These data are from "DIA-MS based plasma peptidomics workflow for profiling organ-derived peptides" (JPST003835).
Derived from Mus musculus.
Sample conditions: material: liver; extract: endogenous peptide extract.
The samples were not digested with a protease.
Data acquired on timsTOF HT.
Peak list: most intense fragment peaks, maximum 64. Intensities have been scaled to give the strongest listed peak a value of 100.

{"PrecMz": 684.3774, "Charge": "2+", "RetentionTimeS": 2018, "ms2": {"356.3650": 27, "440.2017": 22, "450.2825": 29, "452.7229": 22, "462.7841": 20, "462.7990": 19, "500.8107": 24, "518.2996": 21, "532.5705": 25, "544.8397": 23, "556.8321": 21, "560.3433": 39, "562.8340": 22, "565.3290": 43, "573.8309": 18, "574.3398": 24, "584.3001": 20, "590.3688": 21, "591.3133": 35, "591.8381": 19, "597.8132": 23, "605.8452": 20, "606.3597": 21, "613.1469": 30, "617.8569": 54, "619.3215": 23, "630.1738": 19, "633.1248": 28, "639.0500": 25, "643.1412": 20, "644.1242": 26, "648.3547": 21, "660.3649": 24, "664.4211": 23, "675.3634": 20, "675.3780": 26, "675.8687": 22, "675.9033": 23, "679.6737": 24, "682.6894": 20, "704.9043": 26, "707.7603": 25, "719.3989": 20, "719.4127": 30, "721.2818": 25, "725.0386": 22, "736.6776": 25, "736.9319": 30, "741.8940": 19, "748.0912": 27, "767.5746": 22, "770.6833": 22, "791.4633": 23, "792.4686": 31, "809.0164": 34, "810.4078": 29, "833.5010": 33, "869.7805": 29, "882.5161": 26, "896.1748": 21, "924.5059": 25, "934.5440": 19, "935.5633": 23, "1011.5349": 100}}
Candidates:
  [Acetyl]-SKVSFKITLTSD, very strong
Mods: acetylation on the N-terminus
Formula: C61H102N14O21
Calculated mass: 1366.7344 Da
Share of listed intensity explained: 21%
Bond coverage: 6 of 11
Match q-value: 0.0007
Taxon: Mus musculus
Order taken from the database: S1-V3, I7-T10
Peak labels: y8 = 924.5059; y9 = 1011.5349; b5 = 591.3133; b6 = 719.4127; b10^2 = 574.3398; b11^2 = 617.8569; b10-H2O^2 = 565.3290; p-H2O^2 = 675.3634; p-NH3^2 = 675.8687